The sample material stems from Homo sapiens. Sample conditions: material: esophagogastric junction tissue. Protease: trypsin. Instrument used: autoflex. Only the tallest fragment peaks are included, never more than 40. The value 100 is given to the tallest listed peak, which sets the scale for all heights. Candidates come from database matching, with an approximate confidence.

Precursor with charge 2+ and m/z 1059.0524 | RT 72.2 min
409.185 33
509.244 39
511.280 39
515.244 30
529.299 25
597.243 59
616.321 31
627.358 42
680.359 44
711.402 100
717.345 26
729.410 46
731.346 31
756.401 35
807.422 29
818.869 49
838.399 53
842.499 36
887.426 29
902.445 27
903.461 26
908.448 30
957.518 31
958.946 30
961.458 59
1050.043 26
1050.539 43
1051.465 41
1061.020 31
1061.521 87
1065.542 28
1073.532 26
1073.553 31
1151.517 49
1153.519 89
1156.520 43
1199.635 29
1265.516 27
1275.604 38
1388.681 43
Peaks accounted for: 627.358 [y(5)], 756.401 [y(6)], 887.426 [y(7)], 1073.532 [y(9)], 1275.604 [y(11)], 1388.681 [y(12)], 902.445 [y(16)²⁺], 529.299 [b(5)], 729.410 [b(7)], 842.499 [b(8)], 957.518 [b(9)], 511.280 [b(5)-H2O], 711.402 [b(7)-H2O], 1050.043 [prec-H2O²⁺], 1050.539 [prec-NH3²⁺]
Assignment: SLISQTVIDSSVMEQNPLR (0.99)
Modified residues: none; Theoretical neutral mass: 2116.0834 Da; Intensity explained: 36%; Bonds covered: 9 of 18; From protein: Protein prenyltransferase alpha subunit repeat-containing protein 1 (PTAR1, Q7Z6K3); Protein positions: 246-264; Organism: Homo sapiens; Residues whose order the peaks leave open: S1-I3, S4-Q5, T6-V7, S11-V12, Q15-R19